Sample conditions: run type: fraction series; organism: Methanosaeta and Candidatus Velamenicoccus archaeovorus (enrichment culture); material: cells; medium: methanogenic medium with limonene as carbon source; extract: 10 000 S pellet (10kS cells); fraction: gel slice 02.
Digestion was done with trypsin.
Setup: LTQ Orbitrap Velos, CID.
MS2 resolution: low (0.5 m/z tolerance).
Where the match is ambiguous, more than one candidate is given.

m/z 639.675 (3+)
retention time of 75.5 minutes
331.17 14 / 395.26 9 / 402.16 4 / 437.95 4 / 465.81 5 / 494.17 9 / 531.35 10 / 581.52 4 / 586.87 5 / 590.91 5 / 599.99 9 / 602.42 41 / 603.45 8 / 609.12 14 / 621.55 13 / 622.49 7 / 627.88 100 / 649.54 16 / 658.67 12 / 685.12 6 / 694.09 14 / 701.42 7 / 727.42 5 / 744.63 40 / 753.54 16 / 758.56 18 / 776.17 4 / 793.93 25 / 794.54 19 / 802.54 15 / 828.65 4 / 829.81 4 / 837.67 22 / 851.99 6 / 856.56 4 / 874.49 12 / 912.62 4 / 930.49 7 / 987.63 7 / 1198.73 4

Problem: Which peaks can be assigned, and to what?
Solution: 331.17 = y3 +SPK; 531.35 = y5 +EA; 602.42 = y6 +A; 701.42 = y7 +V; 802.54 = y8 +T; 930.49 = y9 +Q; 465.81 = y9++; 753.54 = y13++; 727.42 = b6; 874.49 = b7 +F; 987.63 = b8 +L; 494.17 = b8++; 609.12 = b10++ +QT; 658.67 = b11++ +V; 694.09 = b12++ +A; 758.56 = b13++ +E; 837.67 = b15++ +AS; 912.62 = y9-H2O; 586.87 = y11-H2O++; 744.63 = y13-H2O++; 395.26 = b4-NH3; 856.56 = b7-H2O; 1198.73 = b10-H2O; 599.99 = b10-H2O++; 649.54 = b11-H2O++; 685.12 = b12-H2O++; 828.65 = b15-H2O++; 793.93 = b14++ or y14-H2O++; 603.45 = y6 iso1

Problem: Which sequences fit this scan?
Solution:
1) QIAVWEFLQTVAEASPK: 99%

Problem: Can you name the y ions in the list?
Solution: y3, y5, y6, y7, y8, y9 and y13.

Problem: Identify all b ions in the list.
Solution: b6, b7, b8, b10, b11, b12, b13 and b15.